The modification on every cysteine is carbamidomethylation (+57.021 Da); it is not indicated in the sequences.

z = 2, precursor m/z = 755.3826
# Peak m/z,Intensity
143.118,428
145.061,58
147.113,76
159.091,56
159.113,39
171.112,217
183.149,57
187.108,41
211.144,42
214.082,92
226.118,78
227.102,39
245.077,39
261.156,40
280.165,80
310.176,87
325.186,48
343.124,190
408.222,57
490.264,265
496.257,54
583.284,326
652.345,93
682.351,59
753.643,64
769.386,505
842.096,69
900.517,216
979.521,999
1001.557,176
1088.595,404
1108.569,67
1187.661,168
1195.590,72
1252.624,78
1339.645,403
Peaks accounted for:
y8	979.521
y6	769.386
a2	143.118
y12	1339.645
y4	583.284
y8^2+	490.264
b2	171.112
y2	310.176
y11	1252.624
y1	147.113
y10	1195.590
y9	1108.569
y5	682.351
int. SG	145.061
int. PI-CO	183.149
immonium W	159.091
y3	496.257
int. PI	211.144
int. VS	187.108
int. EP	227.102
int. VS-CO	159.113
Peptide matches:
1. AVSGSEPISVSWYK 99%
Modified residues: none | Chemical formula: C69H104N16O22 | Monoisotopic mass: 1508.7511 Da | Mass error: -0.3 ppm | Explained intensity: 69% | Cleavages seen: 11 of 13 | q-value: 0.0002 | Neutral mass: 1508.751 Da | Residues whose order the peaks leave open: A1-V2, P7-I8

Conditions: Organism(s): Mus musculus. The proteins were cleaved with trypsin. Acquisition instrument: Q Exactive.